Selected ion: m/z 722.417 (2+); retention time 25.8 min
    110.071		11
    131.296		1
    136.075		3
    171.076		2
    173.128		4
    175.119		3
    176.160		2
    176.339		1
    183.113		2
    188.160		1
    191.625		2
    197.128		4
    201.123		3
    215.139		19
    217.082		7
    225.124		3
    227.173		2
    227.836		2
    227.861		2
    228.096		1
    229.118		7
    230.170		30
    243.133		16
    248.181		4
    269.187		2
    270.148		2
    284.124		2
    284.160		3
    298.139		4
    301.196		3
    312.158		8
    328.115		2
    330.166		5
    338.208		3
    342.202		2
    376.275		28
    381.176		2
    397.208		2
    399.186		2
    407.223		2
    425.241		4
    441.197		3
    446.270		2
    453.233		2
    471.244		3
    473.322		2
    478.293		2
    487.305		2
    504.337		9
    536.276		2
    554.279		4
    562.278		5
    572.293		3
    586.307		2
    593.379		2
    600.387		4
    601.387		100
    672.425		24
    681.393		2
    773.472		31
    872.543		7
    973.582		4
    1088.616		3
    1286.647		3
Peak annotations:
* 376.275 = y1
* 504.337 = y2
* 601.387 = y3
* 672.425 = y4
* 773.472 = y5
* 872.543 = y6
* 973.582 = y7
* 487.305 = y7++
* 1088.616 = y8
* 243.133 = b2
* 471.244 = b4
* 572.293 = b5
* 478.293 = y7-H2O++
* 225.124 = b2-H2O
* 338.208 = b3-H2O
* 453.233 = b4-H2O
* 554.279 = b5-H2O
* 215.139 = a2
* 173.128 = int. TV-CO
* 183.113 = int. TV-H2O
* 201.123 = int. TV
* 217.082 = int. DT
* 227.173 = int. LL
* 229.118 = int. LD
* 312.158 = int. LDT-H2O
* 330.166 = int. LDT
* 342.202 = int. LLD
* 230.170 = tag ion
Suggested sequence: ELLDTVTAPQK[TMT6plex] [99%]
Chemical formula: C61[13C]4H111N14[15N]O21
Calculated mass: 1442.8183 Da
Share of listed intensity explained: 78%
Source protein: Pigment epithelium-derived factor (SERPINF1, P36955)
Position in protein: 124-134
Taxon: Homo sapiens
Precursor neutral mass: 1442.819 Da
Order not fixed by the main ion series: E1-L2

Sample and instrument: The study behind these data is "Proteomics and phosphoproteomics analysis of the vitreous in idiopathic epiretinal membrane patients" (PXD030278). Species sampled: Homo sapiens. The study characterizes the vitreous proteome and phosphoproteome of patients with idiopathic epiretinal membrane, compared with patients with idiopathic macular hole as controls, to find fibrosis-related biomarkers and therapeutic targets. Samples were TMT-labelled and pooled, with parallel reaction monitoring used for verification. Experimental condition: material: vitreous humor. The digesting enzyme was trypsin. Measured on Orbitrap Exploris 480 (HCD).